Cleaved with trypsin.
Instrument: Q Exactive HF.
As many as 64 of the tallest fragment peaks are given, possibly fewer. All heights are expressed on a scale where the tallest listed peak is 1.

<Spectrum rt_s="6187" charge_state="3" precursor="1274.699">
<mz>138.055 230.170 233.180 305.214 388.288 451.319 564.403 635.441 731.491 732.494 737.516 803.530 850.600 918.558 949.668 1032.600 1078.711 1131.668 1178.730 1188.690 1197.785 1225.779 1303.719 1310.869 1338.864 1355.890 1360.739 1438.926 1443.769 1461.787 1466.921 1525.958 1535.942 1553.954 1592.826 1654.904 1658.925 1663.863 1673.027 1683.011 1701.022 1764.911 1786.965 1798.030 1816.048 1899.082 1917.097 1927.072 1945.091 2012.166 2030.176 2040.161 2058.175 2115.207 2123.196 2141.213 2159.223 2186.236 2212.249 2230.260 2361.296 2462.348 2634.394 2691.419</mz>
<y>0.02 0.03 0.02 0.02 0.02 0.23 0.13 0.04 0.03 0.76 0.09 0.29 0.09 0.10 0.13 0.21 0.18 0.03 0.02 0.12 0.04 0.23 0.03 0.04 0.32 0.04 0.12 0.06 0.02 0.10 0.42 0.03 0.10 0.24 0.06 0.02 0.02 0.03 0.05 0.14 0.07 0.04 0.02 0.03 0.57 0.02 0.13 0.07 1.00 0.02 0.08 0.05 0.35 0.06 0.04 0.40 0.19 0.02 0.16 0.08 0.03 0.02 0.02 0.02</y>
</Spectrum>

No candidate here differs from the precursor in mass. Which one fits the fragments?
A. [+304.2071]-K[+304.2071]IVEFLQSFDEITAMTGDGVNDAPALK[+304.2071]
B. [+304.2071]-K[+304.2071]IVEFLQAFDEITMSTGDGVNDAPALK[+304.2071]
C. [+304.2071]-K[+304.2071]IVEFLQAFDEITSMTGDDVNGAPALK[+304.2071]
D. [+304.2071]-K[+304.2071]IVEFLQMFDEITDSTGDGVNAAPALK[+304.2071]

Chosen: A ([+304.2071]-K[+304.2071]IVEFLQSFDEITAMTGDGVNDAPALK[+304.2071]). Ion types: b and y; matched: 33 for A, 23 for B, 21 for C and 12 for D.

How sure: 0.99
Fragment assignments:
305.214,cleaved tag
451.319,y1
564.403,y2
635.441,y3
732.494,y4
737.516,b1
803.530,y5
850.600,b2
918.558,y6
949.668,b3
1032.600,y7
1078.711,b4
1131.668,y8
1188.690,y9
1197.785,a5
1225.779,b5
1303.719,y10
1310.869,a6
1338.864,b6
1360.739,y11
1438.926,a7
1443.769,y12-H2O
1461.787,y12
1466.921,b7
1525.958,a8
1535.942,b8-H2O
1553.954,b8
1592.826,y13
1663.863,y14
1673.027,a9
1683.011,b9-H2O
1701.022,b9
1764.911,y15
1798.030,b10-H2O
1816.048,b10
1917.097,a11
1927.072,b11-H2O
1945.091,b11
2030.176,a12
2040.161,b12-H2O
2058.175,b12
2141.213,b13-H2O
2159.223,b13
2212.249,b14-H2O
2230.260,b14
2361.296,b15
2462.348,b16
2634.394,b18
2691.419,b19